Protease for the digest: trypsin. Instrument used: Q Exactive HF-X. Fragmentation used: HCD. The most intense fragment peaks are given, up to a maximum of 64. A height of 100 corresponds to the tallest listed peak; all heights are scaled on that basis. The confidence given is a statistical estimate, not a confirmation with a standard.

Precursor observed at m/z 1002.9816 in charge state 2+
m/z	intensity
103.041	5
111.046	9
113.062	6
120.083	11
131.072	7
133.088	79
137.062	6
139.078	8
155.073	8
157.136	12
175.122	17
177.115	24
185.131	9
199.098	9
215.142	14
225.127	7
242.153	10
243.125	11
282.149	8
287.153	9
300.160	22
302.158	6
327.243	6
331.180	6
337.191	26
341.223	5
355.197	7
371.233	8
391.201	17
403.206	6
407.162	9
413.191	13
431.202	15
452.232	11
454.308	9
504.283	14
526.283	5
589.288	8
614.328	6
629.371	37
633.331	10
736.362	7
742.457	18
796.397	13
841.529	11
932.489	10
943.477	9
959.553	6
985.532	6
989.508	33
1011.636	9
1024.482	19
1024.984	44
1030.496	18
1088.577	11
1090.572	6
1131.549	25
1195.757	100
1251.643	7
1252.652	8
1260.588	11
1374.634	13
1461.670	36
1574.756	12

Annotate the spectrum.
y1: 175.12
y3: 391.20
y4: 504.28
y5: 633.33
y6: 796.40
y7: 943.48
y8: 1030.50
y9: 1131.55
y10: 1260.59
y11: 1374.63
y12: 1461.67
y13: 1574.76
b3: 300.16
b4: 431.20
b2-H2O: 225.13
b3-H2O: 282.15
b4-H2O: 413.19
b5-H2O: 526.28
a2: 215.14
a4: 403.21
int(IGM): 302.16
Imm-F: 120.08

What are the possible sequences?
EIGMLSNETSFYEITDR 99%

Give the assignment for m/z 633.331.
m/z 633.331 = y5; the last 5 residues (EITDR), charge 1+.

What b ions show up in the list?
b3 and b4.

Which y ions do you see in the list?
y1, y3, y4, y5, y6, y7, y8, y9, y10, y11, y12 and y13.